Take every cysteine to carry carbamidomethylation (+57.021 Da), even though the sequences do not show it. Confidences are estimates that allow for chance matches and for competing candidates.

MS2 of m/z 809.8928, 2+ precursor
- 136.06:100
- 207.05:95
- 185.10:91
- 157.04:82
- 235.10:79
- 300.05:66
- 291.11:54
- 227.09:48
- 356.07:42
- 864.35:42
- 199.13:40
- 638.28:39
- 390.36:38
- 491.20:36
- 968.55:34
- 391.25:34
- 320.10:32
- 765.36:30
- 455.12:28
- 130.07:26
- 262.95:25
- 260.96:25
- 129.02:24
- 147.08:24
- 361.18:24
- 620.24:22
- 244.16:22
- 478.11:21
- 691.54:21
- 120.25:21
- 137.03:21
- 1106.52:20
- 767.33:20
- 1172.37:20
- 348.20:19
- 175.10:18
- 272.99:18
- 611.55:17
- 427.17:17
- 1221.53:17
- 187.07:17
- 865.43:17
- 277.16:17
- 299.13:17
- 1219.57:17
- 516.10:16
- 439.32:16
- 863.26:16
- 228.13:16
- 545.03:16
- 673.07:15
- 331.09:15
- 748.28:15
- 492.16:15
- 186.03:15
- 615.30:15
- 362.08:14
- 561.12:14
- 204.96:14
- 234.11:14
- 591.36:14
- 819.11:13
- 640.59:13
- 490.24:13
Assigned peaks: 147.08 [y1], 234.11 [y2], 291.11 [y3], 390.36 [y4], 491.20 [y5], 638.28 [y6], 767.33 [y7], 968.55 [y9], 185.10 [b2], 300.05 [b3], 129.02 [y1-H2O], 130.07 [y1-NH3], 864.35 [y8-NH3], 157.04 [a2], 492.16 [y5 13C], 865.43 [y8-NH3 13C]
Potential peptides:
1. IADFGFSNEFTVGSK (confident, 99%)
Elemental formula: C74H107N17O24; Calculated monoisotopic mass: 1617.7675 Da; Mass error: +2.2 ppm; Intensity explained: 34%; Cleavages seen: 10 of 14; Species: Rattus norvegicus

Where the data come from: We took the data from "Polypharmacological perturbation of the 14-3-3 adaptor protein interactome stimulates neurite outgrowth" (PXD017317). The sample was prepared from Rattus norvegicus. Experimental condition: material: cortical neuron lysate; time: 7 days in vitro; extract: GST-14-3-3 epsilon pull-down. The peptides come from proteins digested with trypsin. Mass spectrometer used: Orbitrap Fusion. Expect fragment mass errors of up to 0.5 m/z.